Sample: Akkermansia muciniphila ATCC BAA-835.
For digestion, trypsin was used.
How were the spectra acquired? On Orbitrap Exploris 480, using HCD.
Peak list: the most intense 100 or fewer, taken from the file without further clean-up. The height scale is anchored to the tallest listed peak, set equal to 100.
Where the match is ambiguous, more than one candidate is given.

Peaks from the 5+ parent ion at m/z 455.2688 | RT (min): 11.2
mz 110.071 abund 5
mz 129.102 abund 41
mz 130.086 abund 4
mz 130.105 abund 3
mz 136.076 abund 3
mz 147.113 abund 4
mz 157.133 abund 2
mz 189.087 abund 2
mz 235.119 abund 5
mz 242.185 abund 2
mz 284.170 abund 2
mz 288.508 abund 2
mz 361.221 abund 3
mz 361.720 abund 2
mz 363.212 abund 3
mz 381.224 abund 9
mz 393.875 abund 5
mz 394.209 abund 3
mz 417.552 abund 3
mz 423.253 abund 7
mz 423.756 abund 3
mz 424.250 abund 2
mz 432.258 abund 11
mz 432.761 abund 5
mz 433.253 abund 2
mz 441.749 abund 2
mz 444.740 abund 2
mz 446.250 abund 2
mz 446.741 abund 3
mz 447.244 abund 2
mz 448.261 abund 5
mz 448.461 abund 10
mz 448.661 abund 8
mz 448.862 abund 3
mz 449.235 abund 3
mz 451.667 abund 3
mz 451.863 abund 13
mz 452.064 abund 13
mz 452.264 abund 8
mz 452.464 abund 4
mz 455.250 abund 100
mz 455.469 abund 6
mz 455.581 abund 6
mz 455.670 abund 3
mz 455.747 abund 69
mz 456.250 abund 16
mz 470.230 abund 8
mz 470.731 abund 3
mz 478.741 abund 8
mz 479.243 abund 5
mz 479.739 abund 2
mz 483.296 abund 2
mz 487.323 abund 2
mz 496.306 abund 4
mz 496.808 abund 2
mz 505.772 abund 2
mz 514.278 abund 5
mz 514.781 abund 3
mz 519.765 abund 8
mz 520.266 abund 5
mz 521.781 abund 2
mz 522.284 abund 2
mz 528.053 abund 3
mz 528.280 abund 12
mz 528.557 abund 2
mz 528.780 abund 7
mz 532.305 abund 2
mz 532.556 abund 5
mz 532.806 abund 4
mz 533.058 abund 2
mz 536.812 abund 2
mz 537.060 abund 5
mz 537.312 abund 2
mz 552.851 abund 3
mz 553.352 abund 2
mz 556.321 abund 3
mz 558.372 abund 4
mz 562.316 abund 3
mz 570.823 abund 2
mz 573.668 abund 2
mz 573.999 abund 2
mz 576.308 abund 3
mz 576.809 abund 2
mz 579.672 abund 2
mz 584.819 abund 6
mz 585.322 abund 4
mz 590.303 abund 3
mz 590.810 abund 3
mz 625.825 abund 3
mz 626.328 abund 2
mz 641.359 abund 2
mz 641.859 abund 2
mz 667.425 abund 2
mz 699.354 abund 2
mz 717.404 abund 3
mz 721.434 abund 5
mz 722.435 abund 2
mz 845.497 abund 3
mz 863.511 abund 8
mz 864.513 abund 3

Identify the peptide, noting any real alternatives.
KEDIERGQVIIKPGTVKPHK
Confidence: high
Close rivals: none

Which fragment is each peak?
  147.11 y1
  284.17 y2
  381.22 y3
  863.51 y8
  432.26 y8(2+)
  288.51 y8(3+)
  496.31 y9(2+)
  552.85 y10(2+)
  478.74 b8(2+)
  528.28 b9(2+)
  584.82 b10(2+)
  641.36 b11(2+)
  129.10 y1-18
  130.09 y1-17
  363.21 y3-18
  845.50 y8-18
  423.25 y8-18(2+)
  235.12 b4-17(2+)
  470.23 b8-17(2+)
  519.77 b9-17(2+)
  576.31 b10-17(2+)
  451.67 precursor-18(5+)
  451.86 precursor-17(5+)
  110.07 imm(H)
  130.11 y1-18 13C
  423.76 y8-18(2+) 13C
  432.76 y8(2+) 13C
  452.06 precursor-17(5+) 13C
  452.26 precursor-17(5+) 13C2
  452.46 precursor-17(5+) 13C3
  470.73 b8-17(2+) 13C
  479.24 b8(2+) 13C
  496.81 y9(2+) 13C
  520.27 b9-17(2+) 13C
  528.78 b9(2+) 13C
  553.35 y10(2+) 13C
  576.81 b10-17(2+) 13C
  585.32 b10(2+) 13C
  641.86 b11(2+) 13C
  864.51 y8 13C

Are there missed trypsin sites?
Yes; the enzyme missed 2, after K1 and R6.

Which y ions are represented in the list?
y1, y2, y3, y8, y9 and y10.